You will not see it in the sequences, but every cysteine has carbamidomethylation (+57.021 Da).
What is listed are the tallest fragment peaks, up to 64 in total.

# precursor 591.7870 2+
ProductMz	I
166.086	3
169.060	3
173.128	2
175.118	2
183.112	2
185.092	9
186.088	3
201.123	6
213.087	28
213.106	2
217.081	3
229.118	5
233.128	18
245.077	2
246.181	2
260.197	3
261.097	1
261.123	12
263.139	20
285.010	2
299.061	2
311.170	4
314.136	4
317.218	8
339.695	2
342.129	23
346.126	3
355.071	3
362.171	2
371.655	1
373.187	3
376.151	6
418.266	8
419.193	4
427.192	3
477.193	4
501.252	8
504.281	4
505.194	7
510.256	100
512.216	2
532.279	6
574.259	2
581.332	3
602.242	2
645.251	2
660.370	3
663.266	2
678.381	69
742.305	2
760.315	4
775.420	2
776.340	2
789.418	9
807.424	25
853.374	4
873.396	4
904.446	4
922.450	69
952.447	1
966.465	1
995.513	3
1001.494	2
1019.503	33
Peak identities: 260.197 -> y2 +IK, 317.218 -> y3 +G, 418.266 -> y4 +T, 581.332 -> y5 +Y, 678.381 -> y6 +P, 339.695 -> y6++, 807.424 -> y7 +E, 922.450 -> y8 +D, 1019.503 -> y9 +P, 510.256 -> y9++, 261.123 -> b2 +YP, 376.151 -> b3 +D, 505.194 -> b4 +E, 602.242 -> b5 +P, 660.370 -> y6-H2O, 789.418 -> y7-H2O, 904.446 -> y8-H2O, 1001.494 -> y9-H2O, 501.252 -> y9-H2O++, 233.128 -> a2, 185.092 -> int PD-CO, 213.087 -> int PD, 217.081 -> int DE-CO, 245.077 -> int DE, 342.129 -> int PDE, 362.171 -> int PYT, 419.193 -> int PYTG, 532.279 -> int PYTGI
Top candidate: YPDEPYTGIK (prob. 99%)
Modifications: none
Chemical formula: C55H79N11O18
Monoisotopic mass: 1181.5605 Da
Precursor mass error: -0.9 ppm
Order not shown by the fragments: I9-K10

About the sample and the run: Sample source (organism): Aquifex aeolicus. Conditions of this sample: strain: VF5; material: cells; medium: SME mineral medium with thiosulfate under H2/CO2; time: late exponential phase; extract: total protein extract (5% SDS), S-Trap digestion. Digestion protease: trypsin. MS2 spectra: HCD, acquired on Q Exactive.